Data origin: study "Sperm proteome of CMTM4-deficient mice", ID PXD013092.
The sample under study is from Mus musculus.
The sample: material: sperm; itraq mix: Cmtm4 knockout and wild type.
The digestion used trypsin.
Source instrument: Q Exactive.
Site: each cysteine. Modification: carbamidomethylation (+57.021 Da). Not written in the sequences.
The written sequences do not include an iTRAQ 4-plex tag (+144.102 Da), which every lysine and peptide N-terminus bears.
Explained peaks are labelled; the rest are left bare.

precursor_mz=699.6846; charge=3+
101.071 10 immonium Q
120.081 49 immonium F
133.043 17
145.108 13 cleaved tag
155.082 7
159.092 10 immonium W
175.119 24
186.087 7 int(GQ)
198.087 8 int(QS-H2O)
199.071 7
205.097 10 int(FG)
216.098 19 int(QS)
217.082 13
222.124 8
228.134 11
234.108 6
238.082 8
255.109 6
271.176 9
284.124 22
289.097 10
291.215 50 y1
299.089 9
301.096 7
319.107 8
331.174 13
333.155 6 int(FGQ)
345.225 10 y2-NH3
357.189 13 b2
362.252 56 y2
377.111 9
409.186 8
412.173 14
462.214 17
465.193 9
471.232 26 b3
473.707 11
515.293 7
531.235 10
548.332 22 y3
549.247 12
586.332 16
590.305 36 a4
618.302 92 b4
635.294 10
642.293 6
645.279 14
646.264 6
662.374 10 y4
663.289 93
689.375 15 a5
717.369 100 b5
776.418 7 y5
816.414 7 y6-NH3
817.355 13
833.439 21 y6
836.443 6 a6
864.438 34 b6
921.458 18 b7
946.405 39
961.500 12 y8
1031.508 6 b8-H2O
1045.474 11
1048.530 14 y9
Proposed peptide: PDNFVFGQSGAGNNWAK (0.99)
Theoretical neutral mass: 2096.0319 Da | Matched intensity: 58% | Cleavages seen: 14 of 16 | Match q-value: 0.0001 | Stretches of unproven order: P1-D2, G10-A11